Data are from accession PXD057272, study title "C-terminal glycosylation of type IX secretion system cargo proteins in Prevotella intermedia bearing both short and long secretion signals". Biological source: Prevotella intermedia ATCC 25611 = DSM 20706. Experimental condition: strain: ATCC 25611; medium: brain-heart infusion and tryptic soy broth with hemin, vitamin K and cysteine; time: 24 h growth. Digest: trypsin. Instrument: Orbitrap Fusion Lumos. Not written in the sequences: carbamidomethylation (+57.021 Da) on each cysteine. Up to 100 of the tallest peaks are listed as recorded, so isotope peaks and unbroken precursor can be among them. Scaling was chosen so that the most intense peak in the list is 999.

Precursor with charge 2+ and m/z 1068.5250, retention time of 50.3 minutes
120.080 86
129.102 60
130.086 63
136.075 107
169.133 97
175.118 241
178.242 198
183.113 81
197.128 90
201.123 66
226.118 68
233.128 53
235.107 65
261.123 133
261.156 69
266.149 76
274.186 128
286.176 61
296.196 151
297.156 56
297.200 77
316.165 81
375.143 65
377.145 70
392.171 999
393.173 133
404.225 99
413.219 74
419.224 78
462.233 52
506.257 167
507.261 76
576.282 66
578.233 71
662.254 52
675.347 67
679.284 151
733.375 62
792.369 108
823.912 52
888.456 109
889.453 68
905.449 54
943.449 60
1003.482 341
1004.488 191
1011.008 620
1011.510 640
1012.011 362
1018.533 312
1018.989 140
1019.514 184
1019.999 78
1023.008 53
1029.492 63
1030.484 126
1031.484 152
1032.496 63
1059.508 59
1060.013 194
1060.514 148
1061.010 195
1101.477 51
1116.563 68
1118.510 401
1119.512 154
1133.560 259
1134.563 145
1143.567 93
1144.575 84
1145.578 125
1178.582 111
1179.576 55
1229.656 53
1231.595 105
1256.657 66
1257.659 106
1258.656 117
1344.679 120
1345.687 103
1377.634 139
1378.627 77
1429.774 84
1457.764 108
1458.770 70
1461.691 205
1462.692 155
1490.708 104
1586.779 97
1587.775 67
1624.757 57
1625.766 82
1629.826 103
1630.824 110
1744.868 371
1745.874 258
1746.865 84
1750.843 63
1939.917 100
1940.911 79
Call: DFGGIRIEDDILITADGCR - 99%
Elemental formula: C90H146N26O32S | Calculated mass: 2135.0317 Da | Intensity explained: 60%
Labelled peaks:
ion	m/z
Imm-F	120.080
y1	175.118
a2	235.107
int. ITA	286.176
y3-NH3	375.143
b4	377.145
y3	392.171
y3 iso1	393.173
y5	578.233
y6-NH3	662.254
y6	679.284
y7	792.369
y14²⁺	823.912
b8	888.456
b8 iso1	889.453
y8	905.449
b9	1003.482
b9 iso1	1004.488
y18²⁺	1011.008
y18²⁺ iso1	1011.510
y18²⁺ iso2	1012.011
y9	1018.533
parent-H2O²⁺	1059.508
parent-NH3²⁺	1060.013
parent-NH3²⁺ iso1	1060.514
parent-NH3²⁺ iso2	1061.010
b10-NH3	1101.477
b10	1118.510
b10 iso1	1119.512
y10	1133.560
y10 iso1	1134.563
b11	1231.595
b12	1344.679
b12 iso1	1345.687
y12	1377.634
y12 iso1	1378.627
a13	1429.774
b13	1457.764
b13 iso1	1458.770
y13	1490.708
b16	1744.868
b16 iso1	1745.874
b16 iso2	1746.865